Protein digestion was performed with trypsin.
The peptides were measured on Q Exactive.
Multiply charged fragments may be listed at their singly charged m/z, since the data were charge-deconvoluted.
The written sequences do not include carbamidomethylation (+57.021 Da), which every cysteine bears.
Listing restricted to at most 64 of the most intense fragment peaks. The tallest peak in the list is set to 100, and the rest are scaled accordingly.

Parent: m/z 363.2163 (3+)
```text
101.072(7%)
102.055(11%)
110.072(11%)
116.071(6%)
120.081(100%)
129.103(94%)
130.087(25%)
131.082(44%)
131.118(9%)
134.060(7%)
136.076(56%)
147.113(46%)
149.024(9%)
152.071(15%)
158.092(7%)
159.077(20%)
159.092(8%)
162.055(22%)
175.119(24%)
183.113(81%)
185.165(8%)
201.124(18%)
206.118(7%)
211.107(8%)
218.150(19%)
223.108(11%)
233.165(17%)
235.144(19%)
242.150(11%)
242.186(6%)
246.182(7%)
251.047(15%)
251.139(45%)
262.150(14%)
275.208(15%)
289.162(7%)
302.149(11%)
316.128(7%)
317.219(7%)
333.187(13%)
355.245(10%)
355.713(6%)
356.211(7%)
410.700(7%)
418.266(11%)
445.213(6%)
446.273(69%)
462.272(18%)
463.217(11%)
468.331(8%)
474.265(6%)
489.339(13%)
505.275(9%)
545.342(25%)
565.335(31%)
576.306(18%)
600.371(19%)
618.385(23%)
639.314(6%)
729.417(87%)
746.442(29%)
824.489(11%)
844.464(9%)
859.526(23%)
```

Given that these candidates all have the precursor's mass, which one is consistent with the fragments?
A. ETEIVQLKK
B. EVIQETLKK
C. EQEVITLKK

Choice B, EVIQETLKK.

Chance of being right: 0.99
What each peak is: 147.113 [y1], 275.208 [y2], 489.339 [y4], 618.385 [y5], 746.442 [y6], 859.526 [y7], 129.103 [y1-H2O], 130.087 [y1-NH3], 600.371 [y5-H2O], 729.417 [y6-NH3], 211.107 [b2-H2O], 102.055 [a1], 201.124 [a2], 101.072 [Imm-Q]